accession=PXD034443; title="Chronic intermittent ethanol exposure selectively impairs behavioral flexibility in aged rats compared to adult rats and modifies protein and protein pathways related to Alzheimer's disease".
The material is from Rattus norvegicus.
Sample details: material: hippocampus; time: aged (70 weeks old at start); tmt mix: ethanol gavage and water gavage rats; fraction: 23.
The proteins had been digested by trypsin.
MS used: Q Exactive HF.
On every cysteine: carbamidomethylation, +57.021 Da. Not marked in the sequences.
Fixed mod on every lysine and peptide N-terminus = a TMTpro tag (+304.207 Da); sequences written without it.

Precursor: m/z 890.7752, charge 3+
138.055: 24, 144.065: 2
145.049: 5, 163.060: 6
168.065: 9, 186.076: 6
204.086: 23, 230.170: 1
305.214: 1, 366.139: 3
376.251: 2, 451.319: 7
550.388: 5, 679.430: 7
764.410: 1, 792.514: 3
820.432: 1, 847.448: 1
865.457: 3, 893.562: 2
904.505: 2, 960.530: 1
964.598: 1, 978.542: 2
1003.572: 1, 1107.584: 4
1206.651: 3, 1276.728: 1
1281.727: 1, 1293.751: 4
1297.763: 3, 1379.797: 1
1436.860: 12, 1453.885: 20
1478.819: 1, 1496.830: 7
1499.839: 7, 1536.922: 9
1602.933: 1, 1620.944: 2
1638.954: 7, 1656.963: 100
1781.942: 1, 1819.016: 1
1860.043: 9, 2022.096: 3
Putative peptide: AN(+1216.42)ATIEVK - very likely
Modifications: an N-glycan of composition HexNAc2Hex5 on N2
Formula: C98[13C]14H190N14[15N]4O54
Theoretical neutral mass: 2669.3026 Da
Error: +0.4 ppm
Explained intensity: 73%
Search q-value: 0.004
Precursor neutral mass: 2669.304 Da
Residues the ladder does not order: none
What each peak is:
- Y1, 1656.963
- ox HexNAc fragment, 138.055
- ox HexNAc, 204.086
- Y0, 1453.885
- Y2, 1860.043
- ox HexNAc-2H2O, 168.065
- y1, 451.319
- y3, 679.430
- ox HexNAc-H2O, 186.076
- y2, 550.388
- Y3, 2022.096
- y4, 792.514
- ox HexHexNAc, 366.139
- y5, 893.562
- b1, 376.251
- ox HexNAc fragment, 144.065
- b6, 904.505
- y6, 964.598
- b7, 1003.572
- cleaved tag, 305.214